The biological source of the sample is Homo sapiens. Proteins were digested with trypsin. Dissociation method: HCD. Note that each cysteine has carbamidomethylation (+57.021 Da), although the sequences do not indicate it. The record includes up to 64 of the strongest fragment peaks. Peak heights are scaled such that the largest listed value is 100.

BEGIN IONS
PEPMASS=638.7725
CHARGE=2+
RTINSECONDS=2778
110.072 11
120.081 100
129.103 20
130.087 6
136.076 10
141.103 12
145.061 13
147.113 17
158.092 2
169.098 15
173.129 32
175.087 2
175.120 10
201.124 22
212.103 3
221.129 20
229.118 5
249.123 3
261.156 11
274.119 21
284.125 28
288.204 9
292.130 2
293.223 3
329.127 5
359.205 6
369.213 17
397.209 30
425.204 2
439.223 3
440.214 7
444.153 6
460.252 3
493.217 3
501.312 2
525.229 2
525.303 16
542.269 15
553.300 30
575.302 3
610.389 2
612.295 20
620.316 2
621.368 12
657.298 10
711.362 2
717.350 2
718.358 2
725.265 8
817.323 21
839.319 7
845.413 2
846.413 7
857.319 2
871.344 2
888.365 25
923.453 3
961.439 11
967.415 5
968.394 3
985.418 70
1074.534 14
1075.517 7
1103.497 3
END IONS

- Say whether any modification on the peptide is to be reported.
  Yes, it carries carbamylation on the N-terminus.

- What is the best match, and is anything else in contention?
  (+43.01)-TFPACDGSHNK (confident, 99%)

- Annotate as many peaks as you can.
  y(1)	147.113
y(2)	261.156
y(5)	542.269
y(6)	657.298
y(7)	817.323
y(8)	888.365
y(9)	985.418
y(9)^2	493.217
b(1)	145.061
b(2)	292.130
y(1)-H2O	129.103
y(1)-NH3	130.087
y(8)-NH3	871.344
y(9)-H2O	967.415
y(9)-NH3	968.394
b(2)-H2O	274.119
internal PA-CO	141.103
internal PA	169.098
internal PAC	329.127
internal PACD	444.153
imm. H	110.072
imm. F	120.081

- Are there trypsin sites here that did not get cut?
  Missed sites: 0.

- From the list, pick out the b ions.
  b1 and b2.

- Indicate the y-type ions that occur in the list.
  y1, y2, y5, y6, y7, y8 and y9.

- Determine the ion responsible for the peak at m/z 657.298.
  m/z 657.298, ion y(6), the last 6 residues (DGSHNK), charge 1+.